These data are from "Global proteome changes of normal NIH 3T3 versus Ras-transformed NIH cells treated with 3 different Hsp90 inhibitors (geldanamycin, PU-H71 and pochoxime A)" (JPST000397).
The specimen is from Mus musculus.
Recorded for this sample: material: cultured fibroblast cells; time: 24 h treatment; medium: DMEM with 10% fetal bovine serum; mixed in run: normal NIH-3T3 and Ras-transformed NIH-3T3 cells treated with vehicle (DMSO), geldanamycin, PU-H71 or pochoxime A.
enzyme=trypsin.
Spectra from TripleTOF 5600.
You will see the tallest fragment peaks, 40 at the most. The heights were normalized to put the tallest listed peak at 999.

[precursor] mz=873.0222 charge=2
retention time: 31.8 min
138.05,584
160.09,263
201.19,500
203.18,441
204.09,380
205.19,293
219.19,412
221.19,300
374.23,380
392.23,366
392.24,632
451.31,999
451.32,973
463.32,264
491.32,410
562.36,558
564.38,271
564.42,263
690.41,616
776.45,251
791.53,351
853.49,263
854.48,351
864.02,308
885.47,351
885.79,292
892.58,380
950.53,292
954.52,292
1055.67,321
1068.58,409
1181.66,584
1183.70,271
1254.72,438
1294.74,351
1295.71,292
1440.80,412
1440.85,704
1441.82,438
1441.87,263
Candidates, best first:
* [iTRAQ8plex]-SVAQYTGGIIK[iTRAQ8plex]: 99%
Modified residues: an iTRAQ 8-plex tag on the N-terminus and an iTRAQ 8-plex tag on K11
Monoisotopic mass: 1744.0344 Da
Share of listed intensity explained: 43%
Observed mass: 1744.030 Da
Residues whose order the peaks leave open: none
Assigned peaks:
451.32	y1
791.53	y5
892.58	y6
1183.70	y8
1254.72	y9
392.24	b1
491.32	b2
562.36	b3
690.41	b4
853.49	b5
954.52	b6
1068.58	b8
1181.66	b9
1294.74	b10
463.32	a2
864.02	p-H2O²⁺